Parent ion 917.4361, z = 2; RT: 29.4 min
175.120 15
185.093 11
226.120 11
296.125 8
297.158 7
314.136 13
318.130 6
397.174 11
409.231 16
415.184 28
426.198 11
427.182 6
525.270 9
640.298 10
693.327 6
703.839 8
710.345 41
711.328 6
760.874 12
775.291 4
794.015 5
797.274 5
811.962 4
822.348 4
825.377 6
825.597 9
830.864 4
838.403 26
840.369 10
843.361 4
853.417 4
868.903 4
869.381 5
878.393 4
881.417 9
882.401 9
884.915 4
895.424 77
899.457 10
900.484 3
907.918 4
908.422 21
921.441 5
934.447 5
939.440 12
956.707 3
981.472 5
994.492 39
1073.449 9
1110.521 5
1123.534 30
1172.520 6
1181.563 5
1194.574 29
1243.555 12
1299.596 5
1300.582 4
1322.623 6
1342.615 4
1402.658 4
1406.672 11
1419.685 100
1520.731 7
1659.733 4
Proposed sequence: PSETPQAEVGPTGC(pam)PHR [70%]
Neutral mass: 1832.858 Da
Ions assigned: y1 (175.12), b2 (185.09), PQ internal (226.12), b3-H2O (296.13), PQA internal (297.16), b3 (314.14), SET internal (318.13), b4-H2O (397.17), y3 (409.23), b4 (415.18), PQAE internal (426.20), PQAEV internal (525.27), b6 (640.30), b7-H2O (693.33), y13^2+ (710.35), b7 (711.33), y14^2+ (760.87), y15^2+ (825.38), y7 (838.40), b8 (840.37), y16^2+ (868.90), y8-NH3 (878.39), y8 (895.42), precursor-H2O^2+ (908.42), b9-H2O (921.44), b9 (939.44), y9 (994.49), y10 (1123.53), b12 (1194.57), y12 (1322.62), y13-NH3 (1402.66), y13 (1419.69), y14 (1520.73), b16 (1659.73)

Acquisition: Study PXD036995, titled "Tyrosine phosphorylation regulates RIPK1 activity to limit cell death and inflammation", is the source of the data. Sample source (organism): Homo sapiens. The study asks how tyrosine phosphorylation of RIPK1 regulates TNF-induced cell death and inflammation. For the proteomics part, Flag-tagged human RIPK1 was overexpressed in HEK293T cells and immunoprecipitated to identify associated proteins, including candidate kinases, by LC-MS/MS of excised gel bands. Sample conditions: strain: HEK293T; material: cells; genotype: overexpression of Flag-tagged human RIPK1; treatment: anti-Flag pull-down of Flag-RIPK1; extract: anti-Flag immunoprecipitate, in-gel tryptic digest. Digest: trypsin. Mass spectrometer: Orbitrap Fusion. Fragmentation method: HCD.